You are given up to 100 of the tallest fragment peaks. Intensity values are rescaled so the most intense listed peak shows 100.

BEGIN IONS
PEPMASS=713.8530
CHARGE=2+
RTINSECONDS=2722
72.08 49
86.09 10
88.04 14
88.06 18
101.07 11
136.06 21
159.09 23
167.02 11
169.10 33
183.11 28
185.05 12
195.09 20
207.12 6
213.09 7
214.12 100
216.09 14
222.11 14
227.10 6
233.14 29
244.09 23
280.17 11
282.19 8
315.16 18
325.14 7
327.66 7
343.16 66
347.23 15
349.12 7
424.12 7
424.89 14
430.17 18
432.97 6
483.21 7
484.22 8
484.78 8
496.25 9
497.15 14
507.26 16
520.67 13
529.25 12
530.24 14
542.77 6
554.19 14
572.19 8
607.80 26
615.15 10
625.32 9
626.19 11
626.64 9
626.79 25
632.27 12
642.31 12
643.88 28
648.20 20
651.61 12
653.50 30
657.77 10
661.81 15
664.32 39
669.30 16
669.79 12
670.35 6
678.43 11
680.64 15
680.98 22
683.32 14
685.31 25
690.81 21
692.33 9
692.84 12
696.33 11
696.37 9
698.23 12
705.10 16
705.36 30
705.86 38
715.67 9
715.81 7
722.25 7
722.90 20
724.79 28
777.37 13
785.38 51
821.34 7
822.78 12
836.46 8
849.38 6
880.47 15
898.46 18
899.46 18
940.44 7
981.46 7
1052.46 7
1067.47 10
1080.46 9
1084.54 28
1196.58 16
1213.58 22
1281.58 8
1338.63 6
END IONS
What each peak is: 72.08 imm V; 86.09 imm L/I; 88.04 imm D; 159.09 imm W; 214.12 b2; 315.16 a3; 325.14 b3-H2O; 343.16 b3; 347.23 y3; 430.17 internal NEW; 529.25 b4; 542.77 y9++; 664.32 y11++; 670.35 y6; 785.38 y7; 880.47 y8-H2O; 898.46 y8; 899.46 y8 isotope; 1080.46 b9; 1084.54 y9; 1196.58 y10-NH3; 1213.58 y10
Proposed sequence: VNEWIDEGHLSK 99%
Mods: none
Theoretical neutral mass: 1425.6888 Da
Precursor mass error: +1.8 ppm
Backbone bonds with an ion: 7 of 11
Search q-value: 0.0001
Protein match: Patatin (rssA, I3RBH0)
Protein positions: 262-273
Neutral mass: 1425.691 Da
Residues whose order the peaks leave open: E7-H9, L10-K12

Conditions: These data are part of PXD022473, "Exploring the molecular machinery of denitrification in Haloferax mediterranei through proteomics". Species of origin: Haloferax mediterranei ATCC 33500. Conditions of this sample: strain: R-4 (ATCC 33500); material: membrane fraction (detergent micelles); genotype: wild type; treatment: anaerobic with 50 mM nitrate (denitrifying); time: 6 days anaerobic incubation; medium: 20% salt water with 0.5% yeast extract; extract: Triton X-100 solubilised membrane proteins; method: reversed-phase peptide LC, positive ESI QTOF, Auto MS/MS. Protease used: trypsin. The method of fragmentation was CID.